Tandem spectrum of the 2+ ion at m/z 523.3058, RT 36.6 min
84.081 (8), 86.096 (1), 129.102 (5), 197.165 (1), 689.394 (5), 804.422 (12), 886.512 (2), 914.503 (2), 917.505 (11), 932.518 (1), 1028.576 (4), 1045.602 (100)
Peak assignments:
* 689.39 = y6
* 804.42 = y7 +D
* 917.51 = y8 +L
* 914.50 = b8
* 886.51 = a8
* 1045.60 = precursor
* 84.08 = imm(K-NH3)
* 86.10 = imm(L/I)
Best hit: KLDNSRSIL, probability 99%
Chemical formula: C44H80N14O15 | Matched intensity: 93% | From protein: CTD nuclear envelope phosphatase 1 (CTDNEP1, O95476)

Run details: The sample material stems from Homo sapiens. Conditions of this sample: run type: fraction series; strain: SK-N-MC expressing HLA-A*02:01; material: cells; health: Ewing sarcoma; treatment: untreated; extract: HLA class I peptides (bb7.2 immunoprecipitation); fraction: 7. No protease was added before measurement. Spectrometer: Orbitrap Fusion.